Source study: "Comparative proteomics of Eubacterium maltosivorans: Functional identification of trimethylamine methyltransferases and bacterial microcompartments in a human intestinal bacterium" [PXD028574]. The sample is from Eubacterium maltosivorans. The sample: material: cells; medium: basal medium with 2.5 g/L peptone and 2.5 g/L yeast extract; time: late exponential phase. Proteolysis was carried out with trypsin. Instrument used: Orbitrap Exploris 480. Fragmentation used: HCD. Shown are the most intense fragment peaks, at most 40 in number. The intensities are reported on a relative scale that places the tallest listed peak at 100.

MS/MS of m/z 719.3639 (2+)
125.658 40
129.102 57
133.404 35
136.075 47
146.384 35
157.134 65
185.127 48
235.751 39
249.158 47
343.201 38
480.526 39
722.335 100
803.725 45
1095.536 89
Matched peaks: 722.34 -> y6, 1095.54 -> y9, 185.13 -> b2, 343.20 -> b4, 129.10 -> y1-H2O, 157.13 -> a2, 136.08 -> imm(Y)
Plausible peptides:
1. LAGTPYLPDFSEK	90%
Mods: none; Chemical formula: C67H100N14O21; Monoisotopic mass: 1436.7187 Da; Explained intensity: 61%; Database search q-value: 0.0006; Source protein: LD-carboxypeptidase (CPZ25_012765, A0A4P9C9D2); Protein positions: 184-196; Taxon: Eubacterium maltosivorans; Stretches of unproven order: L1-A2, G3-T4, P5-L7, P8-K13